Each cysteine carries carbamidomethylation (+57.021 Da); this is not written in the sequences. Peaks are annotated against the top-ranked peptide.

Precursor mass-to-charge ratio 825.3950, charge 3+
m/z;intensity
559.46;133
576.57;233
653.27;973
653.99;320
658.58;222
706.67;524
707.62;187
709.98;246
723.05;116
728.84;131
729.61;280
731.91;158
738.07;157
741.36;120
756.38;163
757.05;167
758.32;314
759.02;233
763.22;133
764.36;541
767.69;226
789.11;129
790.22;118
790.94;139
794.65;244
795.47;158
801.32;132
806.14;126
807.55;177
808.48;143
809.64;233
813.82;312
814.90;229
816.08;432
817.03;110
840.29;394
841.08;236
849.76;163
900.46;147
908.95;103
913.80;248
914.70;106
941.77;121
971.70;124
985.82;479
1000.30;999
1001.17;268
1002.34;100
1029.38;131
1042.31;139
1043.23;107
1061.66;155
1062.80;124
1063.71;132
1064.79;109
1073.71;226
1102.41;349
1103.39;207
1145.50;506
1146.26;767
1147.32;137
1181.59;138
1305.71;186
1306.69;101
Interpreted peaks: y5 at 559.46, y6 at 658.58, y9 at 941.77, y14^2 at 756.38, y15^2 at 813.82, y16^2 at 849.76, y18^2 at 971.70, y19^2 at 1000.30, y20^2 at 1073.71, y21^2 at 1102.41, y22^2 at 1145.50, y22^3 at 764.36, b18^2 at 908.95, b15-18^2 or y22-18^3 at 758.32
Possible sequences: {"LASGFGEDADGHCDTIVAVAEVIK": "very likely, 90%"}
Mods: only the fixed ones; Monoisotopic mass: 2473.1795 Da; Precursor error: -6.6 ppm; Organism: Mus musculus; Observed mass: 2473.163 Da; Residues whose order the peaks leave open: L1-A2, E7-D8, G11-T15, I16-A18, A20-K24

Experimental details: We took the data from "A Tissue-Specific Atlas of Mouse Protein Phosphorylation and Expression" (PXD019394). Biological source: Mus musculus. Recorded for this sample: run type: fraction series; material: brain; extract: whole proteome, in-gel tryptic digest; fraction: 6. Digestion of the proteins employed trypsin. MS/MS on LTQ Orbitrap, fragmentation by CID. MS2 resolution: low (0.5 m/z tolerance).